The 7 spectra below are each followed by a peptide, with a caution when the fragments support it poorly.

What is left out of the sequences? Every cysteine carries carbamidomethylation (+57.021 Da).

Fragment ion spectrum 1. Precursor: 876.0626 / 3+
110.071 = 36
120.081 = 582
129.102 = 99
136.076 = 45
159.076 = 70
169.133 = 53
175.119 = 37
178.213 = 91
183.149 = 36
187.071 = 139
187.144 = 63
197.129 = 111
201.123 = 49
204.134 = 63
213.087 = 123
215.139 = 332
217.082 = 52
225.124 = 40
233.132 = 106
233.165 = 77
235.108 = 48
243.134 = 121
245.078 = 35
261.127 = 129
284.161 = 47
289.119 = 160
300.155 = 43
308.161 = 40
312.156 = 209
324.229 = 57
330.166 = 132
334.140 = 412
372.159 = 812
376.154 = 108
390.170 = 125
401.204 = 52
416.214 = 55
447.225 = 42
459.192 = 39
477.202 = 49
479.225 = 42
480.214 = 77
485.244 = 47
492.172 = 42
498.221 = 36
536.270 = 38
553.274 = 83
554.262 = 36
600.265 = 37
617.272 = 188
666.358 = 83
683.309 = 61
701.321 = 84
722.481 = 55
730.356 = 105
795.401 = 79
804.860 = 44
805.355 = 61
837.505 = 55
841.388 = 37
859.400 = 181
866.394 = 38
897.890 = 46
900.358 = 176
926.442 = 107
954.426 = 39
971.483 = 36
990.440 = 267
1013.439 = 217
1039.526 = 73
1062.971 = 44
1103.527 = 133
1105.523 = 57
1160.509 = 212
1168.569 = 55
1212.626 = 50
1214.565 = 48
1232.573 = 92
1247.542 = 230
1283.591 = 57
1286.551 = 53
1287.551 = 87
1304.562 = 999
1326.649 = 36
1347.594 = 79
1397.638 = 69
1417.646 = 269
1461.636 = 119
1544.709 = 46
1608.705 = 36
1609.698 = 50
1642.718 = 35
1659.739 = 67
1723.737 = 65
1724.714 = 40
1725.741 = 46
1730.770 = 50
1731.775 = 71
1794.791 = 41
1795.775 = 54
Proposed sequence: EIM[+15.9949]LDTLADFNDELMELHM[+15.9949]EGK - 99%
Modifications: oxidation on M3 and oxidation on M19; Precursor neutral mass: 2625.166 Da
Interpreted peaks: 110.071 [H immonium]; 120.081 [F immonium]; 129.102 [y1-H2O]; 204.134 [y2]; 215.139 [a2]; 225.124 [b2-H2O]; 243.134 [b2]; 300.155 [int LAD]; 312.156 [int LDT-H2O]; 330.166 [int LDT]; 334.140 [int ADF]; 372.159 [b3-H2O]; 376.154 [int M[+15.9949]LD]; 390.170 [b3]; 401.204 [int DTLA]; 416.214 [y4-CH4SO]; 447.225 [int LADF]; 477.202 [int M[+15.9949]LDT]; 480.214 [y4]; 485.244 [b4-H2O]; 492.172 [int DFND]; 553.274 [y5-CH4SO]; 600.265 [b5-H2O]; 617.272 [y5]; 666.358 [y6-CH4SO]; 701.321 [b6-H2O]; 730.356 [y6]; 795.401 [y7-CH4SO]; 804.860 [y13++]; 805.355 [y13++ iso1]; 841.388 [y7-H2O]; 859.400 [y7]; 897.890 [y15++]; 926.442 [y8-CH4SO]; 954.426 [y16++]; 990.440 [y8]; 1039.526 [y9-CH4SO]; 1103.527 [y9]; 1168.569 [y10-CH4SO]; 1214.565 [y10-H2O]; 1232.573 [y10]; 1283.591 [y11-CH4SO]; 1347.594 [y11]; 1397.638 [y12-CH4SO]; 1461.636 [y12]; 1544.709 [y13-CH4SO]; 1608.705 [y13]; 1609.698 [y13 iso1]; 1659.739 [y14-CH4SO]; 1723.737 [y14]; 1724.714 [y14 iso1]; 1725.741 [y14 iso2]; 1730.770 [y15-CH4SO]; 1731.775 [y15-CH4SO iso1]

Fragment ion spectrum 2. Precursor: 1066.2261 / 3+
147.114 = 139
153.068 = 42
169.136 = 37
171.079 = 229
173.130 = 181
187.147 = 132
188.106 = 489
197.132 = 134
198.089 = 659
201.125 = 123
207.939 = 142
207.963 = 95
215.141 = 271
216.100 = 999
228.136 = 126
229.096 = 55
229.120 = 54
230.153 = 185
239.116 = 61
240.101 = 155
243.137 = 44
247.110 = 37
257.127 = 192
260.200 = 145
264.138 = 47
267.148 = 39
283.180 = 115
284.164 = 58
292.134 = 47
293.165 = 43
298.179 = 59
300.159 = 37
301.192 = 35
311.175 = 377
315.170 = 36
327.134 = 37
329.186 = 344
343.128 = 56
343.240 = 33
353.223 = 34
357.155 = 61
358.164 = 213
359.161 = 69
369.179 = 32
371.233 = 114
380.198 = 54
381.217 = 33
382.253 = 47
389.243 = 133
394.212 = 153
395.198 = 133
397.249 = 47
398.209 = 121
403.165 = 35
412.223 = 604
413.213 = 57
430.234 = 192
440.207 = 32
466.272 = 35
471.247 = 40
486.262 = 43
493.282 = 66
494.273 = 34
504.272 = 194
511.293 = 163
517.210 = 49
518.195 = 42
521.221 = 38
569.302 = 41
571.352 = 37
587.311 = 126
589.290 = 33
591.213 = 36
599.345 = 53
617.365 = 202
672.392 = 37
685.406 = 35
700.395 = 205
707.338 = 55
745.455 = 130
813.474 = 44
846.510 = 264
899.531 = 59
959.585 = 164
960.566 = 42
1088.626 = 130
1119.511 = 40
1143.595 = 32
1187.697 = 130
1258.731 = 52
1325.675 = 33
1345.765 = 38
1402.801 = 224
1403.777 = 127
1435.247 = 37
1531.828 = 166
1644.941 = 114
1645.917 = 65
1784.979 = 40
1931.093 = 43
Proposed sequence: none found
Precursor neutral mass: 3195.656 Da

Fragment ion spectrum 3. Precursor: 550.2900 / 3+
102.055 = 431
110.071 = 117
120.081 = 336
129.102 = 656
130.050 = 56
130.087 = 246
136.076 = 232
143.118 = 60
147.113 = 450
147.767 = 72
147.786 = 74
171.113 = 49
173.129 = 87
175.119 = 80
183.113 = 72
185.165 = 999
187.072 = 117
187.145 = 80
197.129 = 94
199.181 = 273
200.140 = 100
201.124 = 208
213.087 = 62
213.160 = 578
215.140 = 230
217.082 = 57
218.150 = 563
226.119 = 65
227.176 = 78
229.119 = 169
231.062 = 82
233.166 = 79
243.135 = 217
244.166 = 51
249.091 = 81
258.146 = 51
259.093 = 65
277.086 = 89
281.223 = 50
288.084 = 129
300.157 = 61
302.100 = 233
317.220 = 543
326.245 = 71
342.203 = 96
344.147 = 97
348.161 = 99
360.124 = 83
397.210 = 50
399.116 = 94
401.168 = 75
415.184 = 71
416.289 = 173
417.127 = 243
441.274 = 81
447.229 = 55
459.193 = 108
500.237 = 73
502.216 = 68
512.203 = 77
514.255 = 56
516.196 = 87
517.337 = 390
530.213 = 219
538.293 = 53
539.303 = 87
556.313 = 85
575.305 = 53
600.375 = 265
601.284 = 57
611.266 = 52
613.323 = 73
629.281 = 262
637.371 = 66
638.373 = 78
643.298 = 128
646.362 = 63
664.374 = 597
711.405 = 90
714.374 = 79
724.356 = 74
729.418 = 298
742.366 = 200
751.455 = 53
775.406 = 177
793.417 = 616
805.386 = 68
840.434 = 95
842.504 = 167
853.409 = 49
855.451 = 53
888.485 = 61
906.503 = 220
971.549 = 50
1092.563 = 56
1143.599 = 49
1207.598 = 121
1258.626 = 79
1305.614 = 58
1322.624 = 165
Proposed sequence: VLIDDGELEM[+15.9949]TVVAK selected as M+1 - 99%
Modifications: oxidation on M10; Precursor neutral mass: 1647.848 Da (M+1 peak)
Interpreted peaks: 102.055 [E immonium]; 129.102 [y1-H2O]; 130.087 [y1-NH3]; 143.118 [int VA-CO]; 147.113 [y1]; 171.113 [int VA]; 185.165 [a2]; 187.072 [int GE]; 199.181 [int LI-CO]; 200.140 [y2-H2O]; 201.124 [y2-NH3]; 213.160 [b2]; 215.140 [int EL-CO]; 218.150 [y2]; 227.176 [int LI]; 229.119 [int ID]; 231.062 [int DD]; 243.135 [int EL]; 249.091 [int M[+15.9949]T]; 277.086 [int EM[+15.9949]]; 288.084 [int DDG]; 300.157 [int GEL]; 302.100 [int DGE]; 317.220 [y3]; 326.245 [b3]; 342.203 [int LID]; 344.147 [int IDD]; 348.161 [int M[+15.9949]TV]; 397.210 [y7++]; 401.168 [int IDDG]; 415.184 [int DGEL]; 416.289 [y4]; 417.127 [int DDGE]; 441.274 [b4]; 447.229 [int M[+15.9949]TVV]; 517.337 [y5]; 538.293 [b5-H2O]; 539.303 [b5-H2O iso1]; 600.375 [y6-CH4SO]; 613.323 [b6]; 646.362 [y6-H2O]; 664.374 [y6]; 714.374 [a7]; 724.356 [b7-H2O]; 729.418 [y7-CH4SO]; 742.366 [b7]; 775.406 [y7-H2O]; 793.417 [y7]; 842.504 [y8-CH4SO]; 855.451 [b8]; 888.485 [y8-H2O]; 906.503 [y8]; 971.549 [y9-CH4SO]; 1092.563 [y10]; 1143.599 [y11-CH4SO]; 1207.598 [y11]; 1258.626 [y12-CH4SO]; 1322.624 [y12]

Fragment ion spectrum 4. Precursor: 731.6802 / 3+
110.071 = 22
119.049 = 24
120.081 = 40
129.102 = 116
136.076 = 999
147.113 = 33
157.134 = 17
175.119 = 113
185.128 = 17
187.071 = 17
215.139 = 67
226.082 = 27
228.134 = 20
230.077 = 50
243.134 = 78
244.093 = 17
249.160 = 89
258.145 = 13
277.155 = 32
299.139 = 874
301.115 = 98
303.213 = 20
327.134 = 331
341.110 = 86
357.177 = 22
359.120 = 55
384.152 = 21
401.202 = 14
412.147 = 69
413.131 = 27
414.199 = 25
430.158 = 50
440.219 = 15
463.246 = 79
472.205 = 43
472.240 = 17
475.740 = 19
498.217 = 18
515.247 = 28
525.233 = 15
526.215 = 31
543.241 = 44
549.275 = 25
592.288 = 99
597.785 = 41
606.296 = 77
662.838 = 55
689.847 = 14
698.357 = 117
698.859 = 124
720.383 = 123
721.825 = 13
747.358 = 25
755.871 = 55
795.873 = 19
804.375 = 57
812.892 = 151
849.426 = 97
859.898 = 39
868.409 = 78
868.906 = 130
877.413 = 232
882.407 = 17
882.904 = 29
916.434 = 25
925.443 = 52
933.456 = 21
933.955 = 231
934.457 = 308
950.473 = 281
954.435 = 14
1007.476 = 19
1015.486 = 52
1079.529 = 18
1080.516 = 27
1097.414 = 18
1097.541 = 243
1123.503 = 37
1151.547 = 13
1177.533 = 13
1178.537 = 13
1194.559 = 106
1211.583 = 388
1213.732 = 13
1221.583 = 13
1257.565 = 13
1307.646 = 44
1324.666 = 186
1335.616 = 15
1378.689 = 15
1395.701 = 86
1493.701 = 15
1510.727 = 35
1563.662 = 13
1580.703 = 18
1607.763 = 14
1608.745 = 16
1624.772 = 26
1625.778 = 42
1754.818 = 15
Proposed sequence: YYIENDALNFTEKECKR - 99%
Modifications: only the fixed ones; Precursor neutral mass: 2192.019 Da
Interpreted peaks: 120.081 [F immonium]; 136.076 [Y immonium]; 157.134 [int AL-CO]; 175.119 [y1]; 185.128 [int AL]; 187.071 [int DA]; 215.139 [int IE-CO]; 226.082 [int EN-H2O]; 228.134 [int LN]; 230.077 [int ND]; 243.134 [int IE]; 244.093 [int EN]; 249.160 [int YI-CO]; 258.145 [int EK]; 277.155 [int YI]; 299.139 [a2]; 301.115 [int NDA]; 303.213 [y2]; 327.134 [b2]; 341.110 [int END-H2O]; 357.177 [int IEN]; 359.120 [int END]; 414.199 [int NDAL]; 430.158 [int ENDA]; 440.219 [b3]; 463.246 [y3]; 472.205 [int IEND]; 475.740 [y7++]; 549.275 [y8++]; 592.288 [y4]; 597.785 [y9-NH3++]; 606.296 [y9++]; 662.838 [y10++]; 689.847 [y11-NH3++]; 698.357 [y11++]; 698.859 [y11++ iso1]; 720.383 [y5]; 747.358 [y12-NH3++]; 755.871 [y12++]; 804.375 [y13-NH3++]; 812.892 [y13++]; 849.426 [y6]; 868.409 [y14-H2O++]; 868.906 [y14-NH3++]; 877.413 [y14++]; 925.443 [y15-NH3++]; 933.955 [y15++]; 934.457 [y15++ iso1]; 950.473 [y7]; 1015.486 [y16++]; 1079.529 [y8-H2O]; 1080.516 [y8-NH3]; 1097.541 [y8]; 1194.559 [y9-NH3]; 1211.583 [y9]; 1307.646 [y10-NH3]; 1324.666 [y10]; 1378.689 [y11-NH3]; 1395.701 [y11]; 1493.701 [y12-NH3]; 1510.727 [y12]; 1607.763 [y13-NH3]; 1608.745 [y13-NH3 iso1]; 1624.772 [y13]; 1625.778 [y13 iso1]

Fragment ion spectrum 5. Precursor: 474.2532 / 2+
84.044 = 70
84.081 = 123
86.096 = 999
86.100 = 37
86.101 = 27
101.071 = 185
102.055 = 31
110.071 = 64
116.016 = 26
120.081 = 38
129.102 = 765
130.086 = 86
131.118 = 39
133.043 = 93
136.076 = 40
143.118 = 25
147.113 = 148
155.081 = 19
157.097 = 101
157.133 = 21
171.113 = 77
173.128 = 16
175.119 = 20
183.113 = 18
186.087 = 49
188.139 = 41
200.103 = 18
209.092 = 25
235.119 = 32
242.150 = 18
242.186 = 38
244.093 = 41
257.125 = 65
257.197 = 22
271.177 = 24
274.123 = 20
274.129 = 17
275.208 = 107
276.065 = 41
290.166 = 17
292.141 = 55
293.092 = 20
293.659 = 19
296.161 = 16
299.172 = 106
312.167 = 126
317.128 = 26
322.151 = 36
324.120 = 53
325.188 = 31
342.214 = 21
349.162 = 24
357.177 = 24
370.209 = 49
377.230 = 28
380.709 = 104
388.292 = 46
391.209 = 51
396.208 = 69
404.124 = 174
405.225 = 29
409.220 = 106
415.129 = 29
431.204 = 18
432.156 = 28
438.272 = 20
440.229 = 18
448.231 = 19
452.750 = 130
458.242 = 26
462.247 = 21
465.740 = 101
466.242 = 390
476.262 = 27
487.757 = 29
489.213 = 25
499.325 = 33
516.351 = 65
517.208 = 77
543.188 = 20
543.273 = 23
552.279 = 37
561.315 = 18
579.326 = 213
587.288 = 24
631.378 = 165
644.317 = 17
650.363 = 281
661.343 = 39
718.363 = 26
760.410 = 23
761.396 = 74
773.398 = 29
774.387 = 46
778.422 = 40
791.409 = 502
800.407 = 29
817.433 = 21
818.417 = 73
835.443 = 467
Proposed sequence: [+42.0106]-ICDQLKK selected as M+1 - 90%
Modifications: acetylation on the N-terminus; Precursor neutral mass: 946.492 Da (M+1 peak)
Interpreted peaks: 84.044 [Q-NH3 immonium]; 84.081 [K-NH3 immonium]; 86.096 [L/I immonium]; 101.071 [Q immonium]; 129.102 [y1-H2O]; 130.086 [y1-NH3]; 133.043 [C(cam) immonium]; 147.113 [y1]; 257.197 [y2-H2O]; 275.208 [y2]; 357.177 [int DQL]; 388.292 [y3]; 396.208 [y6++]; 404.124 [int CDQ]; 499.325 [y4-NH3]; 516.351 [y4]; 517.208 [int CDQL]; 631.378 [y5]; 773.398 [y6-H2O]; 774.387 [y6-NH3]; 791.409 [y6]

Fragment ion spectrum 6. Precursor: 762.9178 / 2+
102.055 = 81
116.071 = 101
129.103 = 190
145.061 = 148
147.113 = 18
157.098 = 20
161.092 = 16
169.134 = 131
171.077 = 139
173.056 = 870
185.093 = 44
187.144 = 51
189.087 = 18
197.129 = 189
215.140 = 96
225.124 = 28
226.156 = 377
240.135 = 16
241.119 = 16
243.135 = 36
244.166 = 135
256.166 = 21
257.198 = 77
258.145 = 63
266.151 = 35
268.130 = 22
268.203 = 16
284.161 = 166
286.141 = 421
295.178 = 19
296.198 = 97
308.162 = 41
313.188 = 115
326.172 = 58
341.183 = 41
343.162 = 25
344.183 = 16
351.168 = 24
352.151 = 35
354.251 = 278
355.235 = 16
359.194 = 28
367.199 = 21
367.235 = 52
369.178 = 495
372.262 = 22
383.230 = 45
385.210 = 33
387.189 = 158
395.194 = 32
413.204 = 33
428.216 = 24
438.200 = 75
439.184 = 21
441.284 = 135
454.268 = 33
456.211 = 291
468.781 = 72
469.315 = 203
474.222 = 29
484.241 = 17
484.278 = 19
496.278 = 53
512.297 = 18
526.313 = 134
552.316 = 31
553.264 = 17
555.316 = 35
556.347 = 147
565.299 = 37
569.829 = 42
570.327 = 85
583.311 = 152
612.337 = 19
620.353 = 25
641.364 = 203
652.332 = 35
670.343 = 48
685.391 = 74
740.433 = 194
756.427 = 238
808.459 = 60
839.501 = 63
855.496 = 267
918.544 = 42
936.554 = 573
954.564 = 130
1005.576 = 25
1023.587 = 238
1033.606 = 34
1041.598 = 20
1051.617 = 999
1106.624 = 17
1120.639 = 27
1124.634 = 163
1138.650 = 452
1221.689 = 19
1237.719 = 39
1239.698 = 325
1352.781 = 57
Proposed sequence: [+42.0106]-ELTSPVVAESPKKP selected as M+1 - 90%
Modifications: acetylation on the N-terminus; From protein: Outer surface protein C (ospC, P0DW54); Location: 199-212; Species: Borreliella burgdorferi; Precursor neutral mass: 1523.821 Da (M+1 peak)
Interpreted peaks: 102.055 [E immonium]; 116.071 [y1]; 226.156 [y2-H2O]; 244.166 [y2]; 266.151 [int SPV-H2O]; 268.130 [int TSP-H2O]; 284.161 [int SPV]; 286.141 [int TSP]; 295.178 [int SPK-H2O]; 296.198 [int PVV]; 313.188 [int SPK]; 354.251 [y3-H2O]; 355.235 [y3-NH3]; 367.235 [int PVVA]; 372.262 [y3]; 383.230 [int SPVV]; 385.210 [int TSPV]; 387.189 [int VAES]; 441.284 [int SPKK]; 468.781 [y9-H2O++]; 469.315 [y4]; 496.278 [int PVVAE]; 526.313 [y10++]; 556.347 [y5]; 569.829 [y11++]; 570.327 [y11++ iso1]; 583.311 [int PVVAES]; 620.353 [y12++]; 685.391 [y6]; 756.427 [y7]; 855.496 [y8]; 936.554 [y9-H2O]; 954.564 [y9]; 1033.606 [y10-H2O]; 1051.617 [y10]; 1120.639 [y11-H2O]; 1138.650 [y11]; 1221.689 [y12-H2O]; 1239.698 [y12]; 1352.781 [y13]

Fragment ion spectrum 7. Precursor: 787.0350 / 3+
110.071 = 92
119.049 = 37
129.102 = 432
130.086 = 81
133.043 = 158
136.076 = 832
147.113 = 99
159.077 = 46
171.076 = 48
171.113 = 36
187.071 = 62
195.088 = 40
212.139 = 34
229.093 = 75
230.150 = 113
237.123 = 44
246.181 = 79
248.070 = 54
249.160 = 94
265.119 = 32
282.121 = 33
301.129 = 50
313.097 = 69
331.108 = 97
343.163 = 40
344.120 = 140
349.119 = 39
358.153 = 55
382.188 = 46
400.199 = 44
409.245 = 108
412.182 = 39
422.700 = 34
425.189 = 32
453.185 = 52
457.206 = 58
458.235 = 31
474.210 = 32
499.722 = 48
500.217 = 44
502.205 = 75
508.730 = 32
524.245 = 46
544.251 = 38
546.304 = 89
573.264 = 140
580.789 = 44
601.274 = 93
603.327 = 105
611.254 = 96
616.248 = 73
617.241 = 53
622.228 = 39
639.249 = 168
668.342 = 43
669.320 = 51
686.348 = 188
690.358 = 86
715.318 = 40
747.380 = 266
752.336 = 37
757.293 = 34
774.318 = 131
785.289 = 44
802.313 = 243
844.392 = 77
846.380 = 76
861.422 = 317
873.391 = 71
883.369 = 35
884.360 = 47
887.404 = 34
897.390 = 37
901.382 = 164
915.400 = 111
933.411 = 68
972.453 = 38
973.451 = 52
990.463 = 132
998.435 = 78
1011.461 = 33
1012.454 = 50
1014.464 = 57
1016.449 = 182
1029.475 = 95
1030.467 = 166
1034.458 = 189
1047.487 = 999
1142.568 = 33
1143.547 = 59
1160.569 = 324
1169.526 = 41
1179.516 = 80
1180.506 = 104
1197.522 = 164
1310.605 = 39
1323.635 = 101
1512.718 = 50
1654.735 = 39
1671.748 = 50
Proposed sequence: TKNNDICSTYIGENGSGHYVK selected as M+2 - 99%
Modifications: only the fixed ones; Precursor neutral mass: 2358.083 Da (M+2 peak)
Interpreted peaks: 110.071 [H immonium]; 129.102 [y1-H2O]; 130.086 [y1-NH3]; 133.043 [C(cam) immonium]; 136.076 [Y immonium]; 147.113 [y1]; 159.077 [int GE-CO]; 171.113 [int IG]; 187.071 [int GE]; 195.088 [int GH]; 212.139 [b2-H2O]; 229.093 [int NN]; 230.150 [b2]; 237.123 [int TY-CO]; 246.181 [y2]; 248.070 [int CS]; 265.119 [int TY]; 282.121 [int SGH]; 301.129 [int HY]; 331.108 [int CST-H2O]; 343.163 [int NDI]; 344.120 [int NND]; 349.119 [int CST]; 358.153 [int GHY]; 400.199 [int HYV]; 409.245 [y3]; 422.700 [y8-NH3++]; 457.206 [int NNDI]; 458.235 [b4]; 508.730 [b9-H2O++]; 524.245 [y10++]; 546.304 [y4]; 573.264 [b5]; 580.789 [y11++]; 603.327 [y5]; 668.342 [b6-H2O]; 669.320 [b6-NH3]; 686.348 [b6]; 690.358 [y6]; 747.380 [y7]; 844.392 [y8-NH3]; 846.380 [b7]; 861.422 [y8]; 897.390 [b17-H2O++]; 915.400 [b8-H2O]; 933.411 [b8]; 972.453 [y9-H2O]; 973.451 [y9-H2O iso1]; 990.463 [y9]; 1016.449 [b9-H2O]; 1029.475 [y10-H2O]; 1030.467 [y10-NH3]; 1034.458 [b9]; 1047.487 [y10]; 1142.568 [y11-H2O]; 1143.547 [y11-NH3]; 1160.569 [y11]; 1169.526 [a10]; 1179.516 [b10-H2O]; 1180.506 [b10-NH3]; 1197.522 [b10]; 1310.605 [b11]; 1323.635 [y12]; 1671.748 [y15]

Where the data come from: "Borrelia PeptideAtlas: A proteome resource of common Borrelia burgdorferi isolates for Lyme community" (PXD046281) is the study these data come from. The biological material was derived from Borreliella burgdorferi. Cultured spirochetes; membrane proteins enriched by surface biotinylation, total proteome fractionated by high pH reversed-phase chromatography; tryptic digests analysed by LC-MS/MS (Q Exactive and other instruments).